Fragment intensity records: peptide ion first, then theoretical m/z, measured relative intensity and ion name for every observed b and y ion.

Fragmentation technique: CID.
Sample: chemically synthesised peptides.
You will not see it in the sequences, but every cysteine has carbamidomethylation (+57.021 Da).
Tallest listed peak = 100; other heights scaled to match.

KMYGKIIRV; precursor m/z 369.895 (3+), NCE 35
250.681 68 y_4++
274.187 16 y_2
343.240 16 y_6++
361.207 42 b_6++
387.271 79 y_3
424.771 32 y_7++
480.228 11 b_4
490.292 100 y_8++
495.799 63 b_8++
500.355 42 y_4
608.323 16 b_5

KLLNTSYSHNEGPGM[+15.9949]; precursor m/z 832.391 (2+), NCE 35
242.186 1 b_2
320.127 40 y_3
355.270 8 b_3
377.149 49 y_4
379.150 1 y_7++
469.313 5 b_4
506.192 10 y_5
570.361 9 b_5
579.799 7 b_10++
598.238 1 y_11++
620.234 29 y_6
644.320 11 b_11++
655.259 4 y_12++
657.393 13 b_6
672.831 13 b_12++
711.801 11 y_13++
721.357 12 b_13++
749.868 100 b_14++
757.293 31 y_7
768.343 13 y_14++
820.456 29 b_7
844.325 39 y_8
907.488 21 b_8
1007.389 27 y_9
1044.547 60 b_9
1094.421 37 y_10
1158.590 44 b_10
1195.468 25 y_11
1287.633 100 b_11
1309.511 30 y_12
1344.654 71 b_12
1422.595 18 y_13
1498.729 2 b_14
1535.679 7 y_14

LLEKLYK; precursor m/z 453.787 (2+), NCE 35
147.113 4 y_1
227.175 18 b_2
310.176 5 y_2
340.703 2 y_5++
356.218 3 b_3
397.245 19 y_6++
423.260 6 y_3
484.313 2 b_4
551.355 12 y_4
597.397 5 b_5
680.398 100 y_5
760.460 15 b_6
793.482 18 y_6

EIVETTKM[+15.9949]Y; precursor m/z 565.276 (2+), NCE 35
182.081 34 y_1
243.134 35 b_2
329.117 75 y_2
330.157 13 y_5++
342.202 12 b_3
394.678 5 y_6++
444.213 51 y_7++
457.212 41 y_3
471.245 14 b_4
474.739 35 b_8++
500.755 2 y_8++
558.259 39 y_4
572.293 4 b_5
659.307 86 y_5
673.340 16 b_6
788.349 100 y_6
801.435 55 b_7
887.418 72 y_7
948.471 51 b_8

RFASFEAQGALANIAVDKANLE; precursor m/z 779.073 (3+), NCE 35
261.145 4 y_2
375.214 2 b_3
533.259 4 b_10++
574.320 4 y_5
589.801 2 b_11++
625.320 7 b_12++
682.341 11 b_13++
689.346 7 y_6
738.883 29 b_14++
788.415 7 y_7
823.936 16 b_16++
859.452 16 y_8
881.450 13 b_17++
945.497 24 b_18++
972.536 4 y_9
981.016 35 b_19++
1038.037 100 b_20++
1086.579 4 y_10
1094.579 18 b_21++

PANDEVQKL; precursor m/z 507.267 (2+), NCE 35
169.097 13 b_2
260.197 39 y_2
283.140 13 b_3
388.255 15 y_3
398.167 61 b_4
423.222 4 y_7++
441.719 100 b_8++
458.740 7 y_8++
487.324 17 y_4
527.210 17 b_5
616.366 28 y_5
626.278 30 b_6
731.393 15 y_6
754.337 72 b_7
845.436 65 y_7
882.432 39 b_8
916.473 24 y_8

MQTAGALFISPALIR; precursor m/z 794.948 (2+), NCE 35
260.106 2 b_2
288.203 3 y_2
361.154 3 b_3
385.250 2 y_7++
401.287 1 y_3
432.191 4 b_4
472.324 6 y_4
550.845 1 y_10++
560.250 5 b_6
569.377 49 y_5
614.874 1 y_12++
656.409 100 y_6
665.398 8 y_13++
673.334 15 b_7
769.493 50 y_7
820.402 21 b_8
916.561 70 y_8
933.486 37 b_9
1020.518 25 b_10
1029.646 34 y_9
1100.683 7 y_10
1117.571 16 b_11
1157.704 22 y_11
1188.608 2 b_12
1228.741 11 y_12
1301.692 3 b_13
1329.789 13 y_13
1414.776 5 b_14

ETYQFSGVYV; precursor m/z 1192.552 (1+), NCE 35
522.219 3 b_4
669.288 7 b_5
671.340 5 y_6
756.320 4 b_6
799.398 3 y_7
813.341 6 b_7
912.410 100 b_8
962.462 4 y_8
1075.473 66 b_9

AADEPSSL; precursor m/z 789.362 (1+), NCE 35
306.166 2 y_3
387.151 4 b_4
403.219 100 y_4
484.204 3 b_5
532.261 5 y_5
571.236 7 b_6
647.288 5 y_6
658.268 28 b_7

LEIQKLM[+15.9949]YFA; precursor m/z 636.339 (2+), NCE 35
237.123 17 y_2
243.134 35 b_2
356.218 15 b_3
400.187 20 y_3
436.749 2 b_7++
458.733 3 y_7++
484.277 27 b_4
515.276 87 y_8++
518.281 22 b_8++
547.222 31 y_4
579.797 18 y_9++
591.815 100 b_9++
612.372 29 b_5
660.306 15 y_5
725.456 22 b_6
788.401 44 y_6
872.491 66 b_7
916.460 39 y_7
1029.544 63 y_8
1035.554 57 b_8
1158.586 4 y_9

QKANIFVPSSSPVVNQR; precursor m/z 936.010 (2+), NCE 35
417.220 2 y_3
516.289 1 y_4
555.325 2 b_5
702.393 1 b_6
712.410 5 y_6
784.925 28 b_15++
799.442 2 y_7
801.462 13 b_7
871.981 2 y_16++
886.474 2 y_8
973.506 2 y_9
1070.559 100 y_10
1072.579 5 b_10
1159.611 2 b_11
1169.627 14 y_11
1316.696 18 y_12
1429.780 3 y_13
1454.800 1 b_14
1543.823 2 y_14
1614.860 3 y_15

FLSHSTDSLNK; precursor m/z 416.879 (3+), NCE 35
243.129 1 b_4++
261.156 13 y_2
286.645 1 b_5++
374.240 2 y_3
382.693 1 y_7++
394.682 1 b_7++
451.222 4 y_8++
461.272 6 y_4
494.740 100 b_9++
551.762 43 b_10++
576.299 5 y_5
677.346 3 y_6
764.378 5 y_7

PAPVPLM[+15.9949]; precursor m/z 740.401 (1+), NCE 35
266.150 1 b_3
279.137 3 y_2
365.218 13 b_4
376.190 100 y_3
462.271 2 b_5
475.258 2 y_4
572.311 78 y_5
575.355 16 b_6
643.348 3 y_6